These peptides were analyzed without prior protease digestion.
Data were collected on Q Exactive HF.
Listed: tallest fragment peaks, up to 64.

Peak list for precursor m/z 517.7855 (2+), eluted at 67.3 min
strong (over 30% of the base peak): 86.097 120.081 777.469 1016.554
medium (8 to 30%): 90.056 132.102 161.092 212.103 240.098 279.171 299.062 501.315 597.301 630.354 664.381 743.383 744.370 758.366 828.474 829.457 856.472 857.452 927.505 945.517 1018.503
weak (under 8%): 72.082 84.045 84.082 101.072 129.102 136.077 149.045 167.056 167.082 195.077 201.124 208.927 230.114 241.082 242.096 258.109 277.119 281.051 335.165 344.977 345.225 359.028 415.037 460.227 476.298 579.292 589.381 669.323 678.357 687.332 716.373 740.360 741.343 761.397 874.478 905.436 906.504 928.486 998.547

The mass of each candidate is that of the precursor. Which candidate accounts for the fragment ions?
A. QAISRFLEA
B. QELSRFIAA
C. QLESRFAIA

Best fit: B
Series b and y, matched ions: 3 for A, 9 for B and 5 for C.

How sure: very high
Fragment assignments: 90.056: y1, 161.092: y2, 664.381: y6, 777.469: y7, 906.504: y8, 258.109: b2, 761.397: b6, 874.478: b7, 945.517: b8, 240.098: b2-18, 241.082: b2-17, 597.301: b5-17, 743.383: b6-18, 744.370: b6-17, 856.472: b7-18, 857.452: b7-17, 927.505: b8-18, 928.486: b8-17, 101.072: a1, 230.114: a2, 201.124: LS internal, 84.045: immonium E-18, 86.097: immonium L/I, 120.081: immonium F